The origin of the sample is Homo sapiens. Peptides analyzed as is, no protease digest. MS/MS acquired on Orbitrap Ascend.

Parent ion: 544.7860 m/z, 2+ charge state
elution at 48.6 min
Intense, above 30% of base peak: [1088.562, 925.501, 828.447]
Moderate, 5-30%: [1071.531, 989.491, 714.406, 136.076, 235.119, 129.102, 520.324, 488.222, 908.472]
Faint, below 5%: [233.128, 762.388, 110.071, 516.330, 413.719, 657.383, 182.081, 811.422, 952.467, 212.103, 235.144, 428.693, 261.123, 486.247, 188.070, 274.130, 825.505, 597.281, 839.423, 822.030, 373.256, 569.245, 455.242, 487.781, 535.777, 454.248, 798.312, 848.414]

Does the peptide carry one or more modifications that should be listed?
Modifications to report: none.

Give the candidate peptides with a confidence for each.
#1 YPNGHFVRV | 99%

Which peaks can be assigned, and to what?
373.256 y3, 520.324 y4, 657.383 y5, 714.406 y6, 828.447 y7, 925.501 y8, 261.123 b2, 569.245 b5, 486.247 b8^2, 811.422 y7-17, 908.472 y8-17, 233.128 a2, 535.777 precursor-18^2, 1088.562 precursor, 212.103 int(PN), 110.071 immonium H, 136.076 immonium Y

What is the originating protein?
DIS3-like exonuclease 1 (DIS3L, Q8TF46), residues 405 to 413.

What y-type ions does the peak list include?
y3, y4, y5, y6, y7 and y8.

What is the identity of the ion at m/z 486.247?
You are looking at b8^2 at m/z 486.247, which corresponds to the first 8 residues (YPNGHFVR), charge 2+.

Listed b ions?
b2, b5 and b8.